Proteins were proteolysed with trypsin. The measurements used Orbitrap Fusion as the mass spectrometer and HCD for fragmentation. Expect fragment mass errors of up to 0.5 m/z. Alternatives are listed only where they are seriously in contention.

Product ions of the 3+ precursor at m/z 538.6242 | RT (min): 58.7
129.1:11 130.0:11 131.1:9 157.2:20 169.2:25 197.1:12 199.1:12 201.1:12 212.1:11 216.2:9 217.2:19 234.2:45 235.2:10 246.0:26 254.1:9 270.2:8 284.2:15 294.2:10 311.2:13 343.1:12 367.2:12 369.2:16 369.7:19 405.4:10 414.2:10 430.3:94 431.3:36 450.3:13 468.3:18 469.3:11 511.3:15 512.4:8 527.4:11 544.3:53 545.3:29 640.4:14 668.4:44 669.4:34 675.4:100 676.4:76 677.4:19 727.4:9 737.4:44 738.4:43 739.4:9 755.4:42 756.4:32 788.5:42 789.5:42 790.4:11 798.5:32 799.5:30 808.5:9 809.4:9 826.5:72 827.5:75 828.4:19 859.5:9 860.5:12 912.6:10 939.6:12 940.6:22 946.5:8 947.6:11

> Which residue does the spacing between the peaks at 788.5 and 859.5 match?
The two peaks differ by 71.0; this matches alanine (A), residue mass 71.0.

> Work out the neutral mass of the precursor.
Mass (neutral) 1612.851 Da, computed as (m/z − 1.00728) × 3.

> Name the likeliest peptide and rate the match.
RPITAESAIMNPVSK 99%

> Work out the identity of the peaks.
675.4 [y6+], 430.3 [y4+], 826.5 [b8+], 544.3 [y5+], 234.2 [y2+], 668.4 [b6+], 737.4 [b7-H2O+], 788.5 [y7+], 755.4 [b7+], 431.3 [y4+ M+1], 217.2 [y2-NH3+], 468.3 [b4+], 369.2 [b7-H2O++], 511.3 [a5+], 640.4 [a6+], 450.3 [b4-H2O+], 939.6 [b9+], 367.2 [b3+], 129.1 [y1-H2O+ or a1+], 254.1 [b2+], 859.5 [y8+], 808.5 [b8-H2O+], 946.5 [y9+], 270.2 [b5++]